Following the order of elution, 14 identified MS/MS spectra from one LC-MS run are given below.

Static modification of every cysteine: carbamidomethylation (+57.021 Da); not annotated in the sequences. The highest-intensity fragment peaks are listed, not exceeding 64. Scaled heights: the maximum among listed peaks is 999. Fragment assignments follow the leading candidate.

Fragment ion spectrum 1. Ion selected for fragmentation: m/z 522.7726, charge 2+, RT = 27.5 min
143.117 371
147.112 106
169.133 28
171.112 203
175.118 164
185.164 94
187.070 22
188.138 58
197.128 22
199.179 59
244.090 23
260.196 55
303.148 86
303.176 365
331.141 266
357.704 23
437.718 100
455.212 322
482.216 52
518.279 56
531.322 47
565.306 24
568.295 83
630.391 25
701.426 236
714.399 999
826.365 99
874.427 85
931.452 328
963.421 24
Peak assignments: 714.399 = y6+ | 143.117 = a2+ | 931.452 = y8+ | 455.212 = int. PVEE | 331.141 = b3+ | 171.112 = b2+ | 147.112 = y1+ | 437.718 = y7++ | 303.148 = a3+ | 874.427 = y7+ | 568.295 = int. PVEEI | 518.279 = y4+ | 260.196 = y2+ | 169.133 = int. PV-CO | 357.704 = y6++ | 197.128 = int. PV
Matches:
* LGCPVEEIK (confident, 99%)
Bonds covered: 6 of 8

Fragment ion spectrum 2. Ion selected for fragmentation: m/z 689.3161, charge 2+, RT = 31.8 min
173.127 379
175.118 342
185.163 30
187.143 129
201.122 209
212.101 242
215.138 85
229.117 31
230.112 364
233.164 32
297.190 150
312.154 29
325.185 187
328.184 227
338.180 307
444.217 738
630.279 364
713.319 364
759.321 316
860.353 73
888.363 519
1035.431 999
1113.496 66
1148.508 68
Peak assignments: 1035.431 = y9+ | 444.217 = y4+ | 888.363 = y8+ | 630.279 = y6+ | 230.112 = b3+ | 175.118 = y1+ | 759.321 = y7+ | 212.101 = b3-H2O+ | 325.185 = b4-H2O+ | 187.143 = int. TI-CO | 215.138 = int. TI | 1148.508 = y10+
Matches:
* GATIFEEGEPGDR (confident, 99%)
Bonds covered: 7 of 12

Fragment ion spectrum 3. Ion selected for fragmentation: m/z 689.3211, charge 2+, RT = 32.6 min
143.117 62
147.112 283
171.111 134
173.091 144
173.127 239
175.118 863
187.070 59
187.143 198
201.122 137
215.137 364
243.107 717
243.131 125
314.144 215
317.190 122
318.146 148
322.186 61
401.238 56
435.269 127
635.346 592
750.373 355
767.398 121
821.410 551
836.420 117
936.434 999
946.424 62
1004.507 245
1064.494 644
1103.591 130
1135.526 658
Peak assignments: 936.434 = y8+ | 175.118 = y1+ | 243.107 = b3+ | 1135.526 = y10+ | 1064.494 = y9+ | 635.346 = y5+ | 821.410 = y7+ | 215.137 = int. EL-CO | 750.373 = y6+ | 314.144 = b4+ | 435.269 = y3+ | 243.131 = int. EL | 322.186 = y2+ | 187.070 = int. DA
Matches:
* GGQAQDADAELFR (confident, 99%)
Bonds covered: 9 of 12

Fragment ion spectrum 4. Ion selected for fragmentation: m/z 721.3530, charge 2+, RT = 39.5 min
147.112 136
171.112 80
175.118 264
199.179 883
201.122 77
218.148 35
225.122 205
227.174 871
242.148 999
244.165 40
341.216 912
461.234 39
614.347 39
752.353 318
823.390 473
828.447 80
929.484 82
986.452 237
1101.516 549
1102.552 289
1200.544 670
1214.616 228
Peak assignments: 242.148 = b2+ | 341.216 = b3+ | 1200.544 = y12+ | 823.390 = y9+ | 752.353 = y8+ | 986.452 = y10+ | 225.122 = b2-NH3+ | 147.112 = y1+ | 201.122 = y2-NH3+ | 461.234 = y5+ | 218.148 = y2+
Matches:
* IQVDYAGSFGDAAK (confident, 99%)
Bonds covered: 8 of 13

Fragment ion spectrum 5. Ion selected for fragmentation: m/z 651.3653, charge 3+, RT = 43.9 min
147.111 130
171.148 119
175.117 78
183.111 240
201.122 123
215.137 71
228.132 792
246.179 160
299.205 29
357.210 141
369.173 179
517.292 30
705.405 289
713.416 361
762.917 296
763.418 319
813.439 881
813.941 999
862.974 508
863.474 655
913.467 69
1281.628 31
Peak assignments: 813.941 = y16++ isotope | 813.439 = y16++ | 228.132 = b3+ | 863.474 = y17++ isotope | 862.974 = y17++ | 713.416 = y7+ | 763.418 = y15++ isotope | 762.917 = y15++ | 705.405 = y14++ | 183.111 = int. VT-H2O | 369.173 = int. PVGD | 246.179 = y2+ | 357.210 = y7++ | 147.111 = y1+ | 201.122 = int. VT | 517.292 = y5+
Matches:
* GAVVTDSGRPISVPVGDVVK (fairly confident, 90%)
Bonds covered: 8 of 19

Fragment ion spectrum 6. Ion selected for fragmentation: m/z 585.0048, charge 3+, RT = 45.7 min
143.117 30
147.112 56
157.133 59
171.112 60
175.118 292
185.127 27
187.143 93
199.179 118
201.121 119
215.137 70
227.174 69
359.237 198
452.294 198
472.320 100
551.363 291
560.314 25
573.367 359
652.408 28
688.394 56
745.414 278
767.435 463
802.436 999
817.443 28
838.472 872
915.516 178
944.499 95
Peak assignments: 802.436 = y8+ | 838.472 = b8+ | 767.435 = b7+ | 573.367 = y5+ | 175.118 = y1+ | 551.363 = b5+ | 745.414 = y7+ | 359.237 = y3+ | 452.294 = b4+ | 915.516 = y9+ | 201.121 = int. VT | 472.320 = y4+ | 187.143 = int. TI-CO | 215.137 = int. TI | 171.112 = int. LG | 157.133 = int. AL-CO | 688.394 = y6+ | 143.117 = int. LG-CO | 652.408 = b6+ | 185.127 = int. AL
Matches:
* RPVVVTDALGGDTIAIR (confident, 99%)
Bonds covered: 12 of 16

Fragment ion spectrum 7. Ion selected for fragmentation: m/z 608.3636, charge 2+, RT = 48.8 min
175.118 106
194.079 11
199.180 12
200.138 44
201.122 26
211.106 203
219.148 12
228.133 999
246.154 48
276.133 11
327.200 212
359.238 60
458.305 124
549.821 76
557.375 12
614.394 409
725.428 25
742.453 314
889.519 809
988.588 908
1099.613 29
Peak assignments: 228.133 = b2+ | 988.588 = y9+ | 889.519 = y8+ | 614.394 = y6+ | 742.453 = y7+ | 327.200 = b3+ | 211.106 = b2-NH3+ | 458.305 = y4+ | 175.118 = y1+ | 359.238 = y3+ | 246.154 = y2+ | 200.138 = a2+ | 1099.613 = y10-NH3+ | 725.428 = y7-NH3+ | 557.375 = y5+ | 276.133 = int. FQ
Matches:
* VQVFQGVVIAR (confident, 99%)
Bonds covered: 9 of 10

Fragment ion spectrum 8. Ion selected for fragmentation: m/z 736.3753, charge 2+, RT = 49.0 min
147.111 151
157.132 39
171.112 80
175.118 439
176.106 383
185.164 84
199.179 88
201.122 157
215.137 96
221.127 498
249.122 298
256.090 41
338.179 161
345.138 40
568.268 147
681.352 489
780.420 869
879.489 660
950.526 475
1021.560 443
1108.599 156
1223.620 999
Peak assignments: 1223.620 = y11+ | 780.420 = y6+ | 879.489 = y7+ | 221.127 = a2+ | 681.352 = y5+ | 950.526 = y8+ | 1021.560 = y9+ | 175.118 = y1+ | 249.122 = b2+ | 338.179 = y2+ | 1108.599 = y10+ | 568.268 = y4+ | 215.137 = int. LT | 171.112 = int. AV | 345.138 = int. DSAA
Matches:
* FTDSAAVVLTEYR (confident, 99%)
Bonds covered: 10 of 12

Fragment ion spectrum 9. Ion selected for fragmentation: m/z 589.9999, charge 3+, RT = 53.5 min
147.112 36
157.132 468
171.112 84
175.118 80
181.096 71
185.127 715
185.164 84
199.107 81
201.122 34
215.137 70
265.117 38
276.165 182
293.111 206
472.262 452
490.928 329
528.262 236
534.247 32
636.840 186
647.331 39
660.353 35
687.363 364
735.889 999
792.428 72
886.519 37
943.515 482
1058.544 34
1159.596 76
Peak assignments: 735.889 = y13++ | 185.127 = b2+ | 943.515 = y8+ | 157.132 = a2+ | 472.262 = y8++ | 687.363 = y12++ | 490.928 = y13+++ | 528.262 = int. PTLTD | 636.840 = y11++ | 276.165 = y2+ | 171.112 = int. PT-CO | 199.107 = int. PT | 175.118 = y1+ | 1159.596 = y10+ | 792.428 = y14++ | 181.096 = int. PT-H2O | 215.137 = int. TL | 647.331 = y5+ | 1058.544 = y9+ | 534.247 = y4+
Matches:
* ALLPTLTDPAKIEETR (confident, 99%)
Bonds covered: 11 of 15

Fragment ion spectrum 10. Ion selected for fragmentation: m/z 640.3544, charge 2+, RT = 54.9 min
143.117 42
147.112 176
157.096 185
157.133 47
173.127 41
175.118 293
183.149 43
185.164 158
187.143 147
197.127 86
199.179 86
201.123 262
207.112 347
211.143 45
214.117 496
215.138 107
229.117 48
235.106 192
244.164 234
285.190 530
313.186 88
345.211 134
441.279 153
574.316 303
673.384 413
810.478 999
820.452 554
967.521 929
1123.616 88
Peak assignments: 967.521 = y8+ | 820.452 = y7+ | 285.190 = a4+ | 214.117 = b3+ | 673.384 = y6+ | 574.316 = y5+ | 201.123 = int. VT | 244.164 = y2+ | 157.096 = b2+ | 147.112 = y1+ | 345.211 = y3+ | 1123.616 = y10+ | 313.186 = b4+ | 173.127 = int. VT-CO
Matches:
* GVGVFFVTQTPK (confident, 99%)
Bonds covered: 9 of 11

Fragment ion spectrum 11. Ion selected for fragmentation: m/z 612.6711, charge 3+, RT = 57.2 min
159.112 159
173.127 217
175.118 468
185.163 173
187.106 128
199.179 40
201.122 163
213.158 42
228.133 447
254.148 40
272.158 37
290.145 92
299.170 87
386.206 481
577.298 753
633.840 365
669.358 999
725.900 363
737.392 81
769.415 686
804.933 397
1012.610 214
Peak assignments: 669.358 = y12++ | 577.298 = y10++ | 769.415 = y14++ | 175.118 = y1+ | 228.133 = b3+ | 804.933 = y15++ | 633.840 = y11++ | 725.900 = y13++ | 173.127 = int. SI-CO | 201.122 = int. SI | 290.145 = y2+ | 299.170 = b4+ | 254.148 = int. ASI-H2O | 272.158 = int. ASI
Matches:
* AGVASIALPGLDVRPEDR (fairly confident, 90%)
Bonds covered: 8 of 17

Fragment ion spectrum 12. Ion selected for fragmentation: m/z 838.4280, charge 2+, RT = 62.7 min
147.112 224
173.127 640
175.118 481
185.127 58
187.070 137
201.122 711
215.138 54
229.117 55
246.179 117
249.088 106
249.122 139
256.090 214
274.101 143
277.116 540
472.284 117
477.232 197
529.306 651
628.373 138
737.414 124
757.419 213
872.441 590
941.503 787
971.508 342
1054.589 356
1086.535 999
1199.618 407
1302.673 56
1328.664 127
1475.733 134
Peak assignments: 1086.535 = y10+ | 201.122 = b2+ | 529.306 = y5+ | 173.127 = a2+ | 872.441 = y8+ | 277.116 = int. FE | 175.118 = y1+ | 1199.618 = y11+ | 971.508 = y9+ | 757.419 = y7+ | 477.232 = b4+ | 249.122 = int. FE-CO | 628.373 = y6+ | 1475.733 = y13+ | 1328.664 = y12+ | 472.284 = y4+ | 229.117 = int. ID
Matches:
* TVFEIDVDEVGPSLR (confident, 99%)
Bonds covered: 11 of 14

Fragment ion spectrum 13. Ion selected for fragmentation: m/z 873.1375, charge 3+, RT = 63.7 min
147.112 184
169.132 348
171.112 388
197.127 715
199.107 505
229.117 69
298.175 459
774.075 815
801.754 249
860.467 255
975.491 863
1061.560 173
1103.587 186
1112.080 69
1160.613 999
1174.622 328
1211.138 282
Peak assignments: 1160.613 = y22++ | 774.075 = y22+++ | 197.127 = b2+ | 199.107 = int. PT | 298.175 = b3+ | 171.112 = int. AV | 169.132 = a2+ | 1174.622 = y11+ | 1211.138 = y23++ | 1103.587 = y10+ | 147.112 = y1+ | 1061.560 = y20++ | 229.117 = int. DL | 1112.080 = y21++
Matches:
* VPTPTGSLTDLTFIAEKEVSVDAVK (fairly confident, 90%)
Bonds covered: 7 of 24

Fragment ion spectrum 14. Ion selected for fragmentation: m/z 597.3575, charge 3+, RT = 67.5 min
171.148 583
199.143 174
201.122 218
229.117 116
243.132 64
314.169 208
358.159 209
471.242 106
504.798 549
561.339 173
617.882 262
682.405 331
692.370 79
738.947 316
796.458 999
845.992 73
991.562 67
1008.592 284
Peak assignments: 796.458 = y14++ | 171.148 = a2+ | 504.798 = y9++ | 682.405 = y12++ | 738.947 = y13++ | 1008.592 = y9+ | 617.882 = y11++ | 201.122 = int. DL-CO | 358.159 = int. DLE | 314.169 = b3+ | 199.143 = b2+ | 561.339 = y10++ | 229.117 = int. DL | 471.242 = int. DLEL | 845.992 = y15++ | 991.562 = y9-NH3+ | 243.132 = int. LE
Matches:
* VVDLELIPLAELGRPR (fairly confident, 90%)
Bonds covered: 7 of 15

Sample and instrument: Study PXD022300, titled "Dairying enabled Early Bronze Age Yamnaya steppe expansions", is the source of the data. Sample details: organism: Homo sapiens; material: dental calculus (ancient). Proteins were cut into peptides with trypsin. Which instrument? Q Exactive HF.